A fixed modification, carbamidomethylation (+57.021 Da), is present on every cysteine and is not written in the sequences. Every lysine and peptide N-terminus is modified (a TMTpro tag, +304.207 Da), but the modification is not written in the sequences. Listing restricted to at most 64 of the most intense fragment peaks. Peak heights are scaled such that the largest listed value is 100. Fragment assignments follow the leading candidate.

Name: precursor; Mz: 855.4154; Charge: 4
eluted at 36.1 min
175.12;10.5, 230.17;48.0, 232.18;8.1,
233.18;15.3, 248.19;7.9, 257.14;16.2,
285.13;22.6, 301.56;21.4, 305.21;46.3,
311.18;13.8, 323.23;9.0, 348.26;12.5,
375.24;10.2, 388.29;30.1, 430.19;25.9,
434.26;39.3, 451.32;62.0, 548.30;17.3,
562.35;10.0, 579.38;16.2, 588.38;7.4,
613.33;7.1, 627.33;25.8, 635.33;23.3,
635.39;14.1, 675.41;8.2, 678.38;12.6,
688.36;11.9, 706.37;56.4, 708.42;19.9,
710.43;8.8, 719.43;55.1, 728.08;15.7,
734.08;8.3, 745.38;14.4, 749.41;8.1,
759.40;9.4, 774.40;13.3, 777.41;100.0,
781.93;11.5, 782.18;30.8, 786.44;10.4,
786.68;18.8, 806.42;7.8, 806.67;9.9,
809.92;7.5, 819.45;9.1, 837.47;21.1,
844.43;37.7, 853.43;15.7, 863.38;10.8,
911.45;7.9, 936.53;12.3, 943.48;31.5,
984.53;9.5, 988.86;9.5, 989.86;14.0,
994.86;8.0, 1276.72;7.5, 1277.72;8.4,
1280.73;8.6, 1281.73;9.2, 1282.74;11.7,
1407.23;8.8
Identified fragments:
b5+: 777.41
y1+: 451.32
b4+: 706.37
y7++: 719.43
intact tag: 305.21
b1+: 434.26
b7-H3PO4+: 943.48
b10-H3PO4++: 627.33
b3+: 635.33
y4+: 837.47
y3+: 708.42
b2+: 548.30
y2+: 579.38
y5++: 635.39
int PGR: 311.18
a4+: 678.38
b4-H2O+: 688.36
y2-NH3+: 562.35
b5-H2O+: 759.40
y4-H2O+: 819.45
y7-H2O++: 710.43
a5+: 749.41
Best candidate: ENSAAPS[Phospho]PGRPQS[Phospho]AS[Phospho]PAKEEQK
Match probability: 95%
Alternatives: none
Formula: C117[13C]21H230N33[15N]6O54P3; Precursor mass error: +3.9 ppm; Explained intensity: 51%; Bonds covered: 11 of 21; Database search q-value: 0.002; Source protein: Paralemmin-1 (Palm, Q9Z0P4); Residues: 110-131; Taxon: Mus musculus

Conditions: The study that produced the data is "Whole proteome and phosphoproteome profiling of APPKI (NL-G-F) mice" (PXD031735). The sample originates from Mus musculus. The sample: material: brain. Enzyme: trypsin. Spectra were acquired by HCD fragmentation; the instrument was Q Exactive HF.